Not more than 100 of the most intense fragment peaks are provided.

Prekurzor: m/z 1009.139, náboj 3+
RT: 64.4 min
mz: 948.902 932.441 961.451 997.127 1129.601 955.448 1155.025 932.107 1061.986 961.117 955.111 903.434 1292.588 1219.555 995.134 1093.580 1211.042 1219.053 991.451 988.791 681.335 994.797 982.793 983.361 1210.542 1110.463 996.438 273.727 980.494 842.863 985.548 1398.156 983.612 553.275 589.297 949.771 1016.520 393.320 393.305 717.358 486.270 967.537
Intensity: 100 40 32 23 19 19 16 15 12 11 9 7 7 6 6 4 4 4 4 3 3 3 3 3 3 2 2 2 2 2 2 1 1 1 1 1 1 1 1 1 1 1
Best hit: [Carbamyl]-TSPIFQWLIPDSADTTVTSTHC[Carbamidomethyl]AYDR
Certainty: very weak, 35%
Precursor neutral mass: 3024.395 Da
Annotation:
948.902  y17++
932.441  y24+++ isotope
961.451  y25+++ isotope
1129.601  b9
1155.025  y20++
932.107  y24+++
1061.986  y19++
961.117  y25+++
903.434  b7
1292.588  y22++
1219.555  y21++ isotope
1211.042  y21-NH3++ isotope
1219.053  y21++
1210.542  y21-NH3++
1110.463  y9
996.438  y18-H2O++
842.863  y15++
589.297  b5
1016.520  b8
717.358  b6
486.270  internal PIFQ

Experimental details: The sample under study is from Mus musculus. Sample conditions: genotype: humanized sickle cell disease (Townes); material: urinary exosomes. The proteins were cleaved with trypsin. Spectra were acquired by CID fragmentation; the instrument was LTQ Orbitrap.